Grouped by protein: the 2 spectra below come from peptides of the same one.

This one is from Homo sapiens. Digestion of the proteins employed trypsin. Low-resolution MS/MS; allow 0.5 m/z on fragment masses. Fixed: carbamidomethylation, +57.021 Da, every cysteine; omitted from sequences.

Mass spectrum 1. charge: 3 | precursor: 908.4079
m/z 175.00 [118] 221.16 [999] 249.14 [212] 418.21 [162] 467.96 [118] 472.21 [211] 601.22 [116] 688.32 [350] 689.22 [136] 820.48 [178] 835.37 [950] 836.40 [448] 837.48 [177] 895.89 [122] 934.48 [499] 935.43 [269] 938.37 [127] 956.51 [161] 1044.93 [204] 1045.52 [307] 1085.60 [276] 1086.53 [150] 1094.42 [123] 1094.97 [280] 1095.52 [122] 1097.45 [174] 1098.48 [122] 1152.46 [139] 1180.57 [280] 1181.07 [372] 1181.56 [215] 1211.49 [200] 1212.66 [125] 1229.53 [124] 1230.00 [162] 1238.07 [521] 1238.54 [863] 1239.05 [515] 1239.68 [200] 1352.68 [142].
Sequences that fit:
1. TFDGDVFRFPGLCNYVFSEHCR	99%
Fragment annotation:
m/z 175.00 [118] [y1] 221.16 [999] [a2] 249.14 [212] [b2] 418.21 [162] [y6^2] 467.96 [118] [y7^2] 472.21 [211] [y3] 601.22 [116] [y4] 688.32 [350] [y5] 689.22 [136] [y5 iso1] 820.48 [178] [none] 835.37 [950] [y6] 836.40 [448] [y6 iso1] 837.48 [177] [none] 895.89 [122] [b15^2] 934.48 [499] [y7] 935.43 [269] [y7 iso1] 938.37 [127] [b8] 956.51 [161] [none] 1044.93 [204] [y16^2] 1045.52 [307] [none] 1085.60 [276] [b9] 1086.53 [150] [b9 iso1] 1094.42 [123] [none] 1094.97 [280] [y17^2] 1095.52 [122] [none] 1097.45 [174] [y8] 1098.48 [122] [y8 iso1] 1152.46 [139] [y18^2] 1180.57 [280] [y19^2] 1181.07 [372] [none] 1181.56 [215] [none] 1211.49 [200] [y9] 1212.66 [125] [y9 iso1] 1229.53 [124] [y20-17^2 or y20-18^2] 1230.00 [162] [none] 1238.07 [521] [none] 1238.54 [863] [y20^2] 1239.05 [515] [none] 1239.68 [200] [none] 1352.68 [142] [b12].

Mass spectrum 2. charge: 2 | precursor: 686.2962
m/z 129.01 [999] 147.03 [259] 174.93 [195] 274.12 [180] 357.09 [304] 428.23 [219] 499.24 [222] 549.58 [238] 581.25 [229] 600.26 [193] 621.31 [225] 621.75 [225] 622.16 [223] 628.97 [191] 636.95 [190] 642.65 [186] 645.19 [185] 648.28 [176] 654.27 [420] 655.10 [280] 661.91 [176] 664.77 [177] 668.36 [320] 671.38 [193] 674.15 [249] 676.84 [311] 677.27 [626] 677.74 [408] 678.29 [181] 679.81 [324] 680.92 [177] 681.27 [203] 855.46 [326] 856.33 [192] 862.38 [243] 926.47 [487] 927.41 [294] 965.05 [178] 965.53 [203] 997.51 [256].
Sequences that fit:
1. DGTTAASCKDM[Oxidation]AK	99%
Fragment annotation:
m/z 129.01 [999] [y1-18] 147.03 [259] [y1] 174.93 [195] [none] 274.12 [180] [b3] 357.09 [304] [b4-18] 428.23 [219] [b5-18 or y7^2] 499.24 [222] [b6-18 or y9^2] 549.58 [238] [none] 581.25 [229] [none] 600.26 [193] [y11^2] 621.31 [225] [none] 621.75 [225] [none] 622.16 [223] [none] 628.97 [191] [y12^2] 636.95 [190] [none] 642.65 [186] [none] 645.19 [185] [none] 648.28 [176] [none] 654.27 [420] [none] 655.10 [280] [none] 661.91 [176] [none] 664.77 [177] [none] 668.36 [320] [none] 671.38 [193] [none] 674.15 [249] [none] 676.84 [311] [none] 677.27 [626] [parent-18^2] 677.74 [408] [none] 678.29 [181] [none] 679.81 [324] [none] 680.92 [177] [none] 681.27 [203] [none] 855.46 [326] [y7] 856.33 [192] [y7 iso1] 862.38 [243] [none] 926.47 [487] [y8] 927.41 [294] [y8 iso1] 965.05 [178] [none] 965.53 [203] [none] 997.51 [256] [y9].

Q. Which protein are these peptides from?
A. Mucin-5B (MUC5B, Q9HC84).